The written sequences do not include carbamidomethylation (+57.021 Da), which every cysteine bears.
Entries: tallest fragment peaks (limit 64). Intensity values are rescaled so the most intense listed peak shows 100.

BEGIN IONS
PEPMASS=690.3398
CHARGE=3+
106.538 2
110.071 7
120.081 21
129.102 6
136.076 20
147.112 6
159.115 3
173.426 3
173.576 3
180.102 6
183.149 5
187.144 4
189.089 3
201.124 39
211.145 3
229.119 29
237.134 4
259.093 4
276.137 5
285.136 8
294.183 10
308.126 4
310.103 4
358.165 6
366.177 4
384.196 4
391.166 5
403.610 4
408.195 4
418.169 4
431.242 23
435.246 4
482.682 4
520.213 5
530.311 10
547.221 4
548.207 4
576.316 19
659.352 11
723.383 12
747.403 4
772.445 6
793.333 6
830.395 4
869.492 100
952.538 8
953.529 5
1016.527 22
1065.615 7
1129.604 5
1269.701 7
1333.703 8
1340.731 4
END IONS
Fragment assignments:
147.11 → y(1) +K
294.18 → y(2) +F
431.24 → y(3) +H
530.31 → y(4) +V
659.35 → y(5) +E
772.45 → y(6) +I
869.49 → y(7) +P
435.25 → y(7)++
1016.53 → y(8) +M(ox)
1129.60 → y(9) +I
1333.70 → y(11) +GF
229.12 → b(2) +VE
358.17 → b(3) +E
793.33 → b(8)
129.10 → y(1)-H2O
1065.62 → y(9)-CH4SO
1269.70 → y(11)-CH4SO
201.12 → a(2)
183.15 → int PI-CO
211.15 → int PI
237.13 → int VH
259.09 → int EE
276.14 → int AGF
285.14 → int HF
308.13 → int SGY
366.18 → int EVH
408.20 → int FIM(ox)
576.32 → int PIEVH
723.38 → int PIEVHF
110.07 → imm. H
120.08 → imm. F
136.08 → imm. Y
Rank 1: VEESGYAGFIM(ox)PIEVHFK
Match probability: 0.99
Theoretical neutral mass: 2067.9976 Da | Matched intensity: 83% | Bond coverage: 13 of 17 | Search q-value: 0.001 | Organism: Homo sapiens | Observed mass: 2067.998 Da | Order taken from the database: V1-E2, S4-A7

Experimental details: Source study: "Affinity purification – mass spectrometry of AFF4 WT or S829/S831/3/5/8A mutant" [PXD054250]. Organism: Homo sapiens. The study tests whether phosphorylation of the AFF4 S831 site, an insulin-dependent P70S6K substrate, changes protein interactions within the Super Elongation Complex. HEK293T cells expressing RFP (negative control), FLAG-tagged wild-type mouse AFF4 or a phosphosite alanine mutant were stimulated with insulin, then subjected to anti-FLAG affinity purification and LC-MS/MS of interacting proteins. Sample details: strain: HEK293T; material: cells; treatment: insulin; dose: 100 nM; time: 30 min; extract: anti-FLAG immunoprecipitation. Digestion: trypsin. Data were collected on Orbitrap Fusion Lumos. Charge deconvolution was applied to those fragments whose charge was readable.